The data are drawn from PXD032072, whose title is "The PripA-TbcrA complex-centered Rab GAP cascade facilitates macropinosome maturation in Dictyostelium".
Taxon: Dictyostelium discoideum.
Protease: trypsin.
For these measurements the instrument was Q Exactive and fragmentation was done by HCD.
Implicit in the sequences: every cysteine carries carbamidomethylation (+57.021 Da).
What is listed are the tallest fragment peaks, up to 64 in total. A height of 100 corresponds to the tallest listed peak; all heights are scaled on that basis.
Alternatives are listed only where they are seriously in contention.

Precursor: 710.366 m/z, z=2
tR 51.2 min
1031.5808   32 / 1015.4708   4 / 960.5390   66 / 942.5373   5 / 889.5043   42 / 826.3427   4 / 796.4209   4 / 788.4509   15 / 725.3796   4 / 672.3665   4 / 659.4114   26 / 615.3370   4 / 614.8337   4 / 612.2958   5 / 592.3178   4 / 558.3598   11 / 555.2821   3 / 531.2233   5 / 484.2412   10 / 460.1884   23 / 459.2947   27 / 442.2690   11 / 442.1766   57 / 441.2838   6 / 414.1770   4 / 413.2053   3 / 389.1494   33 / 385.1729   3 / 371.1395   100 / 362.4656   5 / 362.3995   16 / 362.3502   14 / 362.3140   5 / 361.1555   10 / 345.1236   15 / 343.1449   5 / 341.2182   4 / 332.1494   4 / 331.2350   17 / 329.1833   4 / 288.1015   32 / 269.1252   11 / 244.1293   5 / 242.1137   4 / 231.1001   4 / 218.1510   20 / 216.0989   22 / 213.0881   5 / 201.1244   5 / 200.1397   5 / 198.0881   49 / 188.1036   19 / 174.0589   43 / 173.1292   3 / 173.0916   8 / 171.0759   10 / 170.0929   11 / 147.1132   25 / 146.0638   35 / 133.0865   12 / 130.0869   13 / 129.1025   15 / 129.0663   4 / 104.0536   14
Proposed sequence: (ac)-MNTAATETVQLAK
P(correct): 99%
Modified residues: acetylation on the N-terminus | Molecular formula: C59H102N16O22S | Intensity explained: 83% | Taxon: Dictyostelium discoideum | Observed mass: 1418.717 Da
Peak labels:
| m/z | ion |
|---|---|
| 104.0536 | imm. M |
| 129.1025 | y1-H2O |
| 130.0869 | y1-NH3 |
| 146.0638 | a1 |
| 147.1132 | y1 |
| 173.0916 | int. TA |
| 174.0589 | b1 |
| 188.1036 | int. NT-CO |
| 198.0881 | int. NT-H2O |
| 200.1397 | y2-H2O |
| 201.1244 | y2-NH3 |
| 213.0881 | int. TE-H2O |
| 216.0989 | int. NT |
| 218.1510 | y2 |
| 231.1001 | int. TE |
| 244.1293 | int. TAA |
| 288.1015 | b2 |
| 329.1833 | int. TVQ |
| 331.2350 | y3 |
| 341.2182 | int. VQL |
| 361.1555 | a3 |
| 371.1395 | b3-H2O |
| 389.1494 | b3 |
| 441.2838 | y4-H2O |
| 442.1766 | b4-H2O |
| 442.2690 | y4-NH3 |
| 459.2947 | y4 |
| 460.1884 | b4 |
| 531.2233 | b5 |
| 558.3598 | y5 |
| 614.8337 | y12-H2O++ |
| 615.3370 | y12-H2O++ isotope |
| 659.4114 | y6 |
| 788.4509 | y7 |
| 889.5043 | y8 |
| 942.5373 | y9-H2O |
| 960.5390 | y9 |
| 1031.5808 | y10 |